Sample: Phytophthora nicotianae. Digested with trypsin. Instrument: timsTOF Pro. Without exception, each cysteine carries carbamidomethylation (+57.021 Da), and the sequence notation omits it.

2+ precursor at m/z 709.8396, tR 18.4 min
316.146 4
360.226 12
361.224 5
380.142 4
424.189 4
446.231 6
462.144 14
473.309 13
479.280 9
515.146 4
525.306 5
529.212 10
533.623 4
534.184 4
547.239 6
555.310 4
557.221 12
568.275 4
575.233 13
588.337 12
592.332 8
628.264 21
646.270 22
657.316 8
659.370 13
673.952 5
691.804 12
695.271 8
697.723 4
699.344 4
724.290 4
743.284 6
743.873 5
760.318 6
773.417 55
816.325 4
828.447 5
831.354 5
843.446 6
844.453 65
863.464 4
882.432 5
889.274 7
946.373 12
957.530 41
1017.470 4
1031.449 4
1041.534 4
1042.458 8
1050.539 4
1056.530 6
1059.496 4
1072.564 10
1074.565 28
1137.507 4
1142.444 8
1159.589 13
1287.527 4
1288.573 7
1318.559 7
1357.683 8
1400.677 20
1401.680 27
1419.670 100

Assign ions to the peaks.
360.226 y3 +VNK; 473.309 y4 +I; 588.337 y5 +N(deam); 659.370 y6 +A; 773.417 y7 +N; 844.453 y8 +A; 957.530 y9 +L; 479.280 y9 2+; 1072.564 y10 +D; 1159.589 y11 +S; 462.144 b5; 575.233 b6 +L; 646.270 b7 +A; 760.318 b8 +N; 831.354 b9 +A; 946.373 b10 +N(deam); 557.221 b6-H2O; 628.264 b7-H2O; 743.284 b8-NH3; 547.239 a6

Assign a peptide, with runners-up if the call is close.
{"GSDSDLANAN(deam)IVNK": "99%"}

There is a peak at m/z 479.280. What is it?
At m/z 479.280: y9 2+, corresponding to the last 9 residues (LANANIVNK), charge 2+.

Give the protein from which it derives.
Aconitate hydratase, mitochondrial (L915_11022, W2GM17), residues 139 to 152; the same sequence is also encoded elsewhere (other genes: 1).

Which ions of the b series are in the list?
b5, b6, b7, b8, b9 and b10.

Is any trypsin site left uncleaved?
Zero missed sites.